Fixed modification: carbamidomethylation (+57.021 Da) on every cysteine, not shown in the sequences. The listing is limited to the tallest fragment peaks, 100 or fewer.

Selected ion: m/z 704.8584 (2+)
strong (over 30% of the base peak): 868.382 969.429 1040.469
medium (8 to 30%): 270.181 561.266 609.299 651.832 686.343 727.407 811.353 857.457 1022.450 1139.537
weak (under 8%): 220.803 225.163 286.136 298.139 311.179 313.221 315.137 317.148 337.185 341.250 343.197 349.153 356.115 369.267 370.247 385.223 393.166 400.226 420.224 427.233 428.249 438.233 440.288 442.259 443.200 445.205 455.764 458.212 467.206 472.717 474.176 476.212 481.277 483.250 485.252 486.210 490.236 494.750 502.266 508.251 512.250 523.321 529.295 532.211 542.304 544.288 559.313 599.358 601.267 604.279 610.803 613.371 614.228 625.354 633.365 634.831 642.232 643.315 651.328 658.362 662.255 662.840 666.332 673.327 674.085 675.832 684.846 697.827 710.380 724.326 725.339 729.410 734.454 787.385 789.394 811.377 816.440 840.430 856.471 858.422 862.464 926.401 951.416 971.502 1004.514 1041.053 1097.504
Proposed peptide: GIVVATGSDTEFGR, probability 0.99
PTMs: none; Theoretical neutral mass: 1407.6994 Da; Share of listed intensity explained: 55%; Source protein: Calcium-transporting ATPase 1 (pmr1, O59868); Position in protein: 209-222; Stretches of unproven order: G1-V3, E11-R14
Marked peaks:
508.251,y4
609.299,y5 +T
724.326,y6 +D
811.353,y7 +S
868.382,y8 +G
969.429,y9 +T
1040.469,y10 +A
1139.537,y11 +V
270.181,b3 +GIV
440.288,b5 +VA
490.236,y4-18
951.416,y9-18
476.212,y9-18^2
1022.450,y10-18
561.266,y11-18^2
610.803,y12-18^2
523.321,b6-18
317.148,internal ATGS

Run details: The biological material was derived from Schizosaccharomyces pombe 927. Sample details: material: mitochondria; extract: anti-cMyc immunoprecipitate. Protein cleavage by trypsin. Instrument = timsTOF Pro.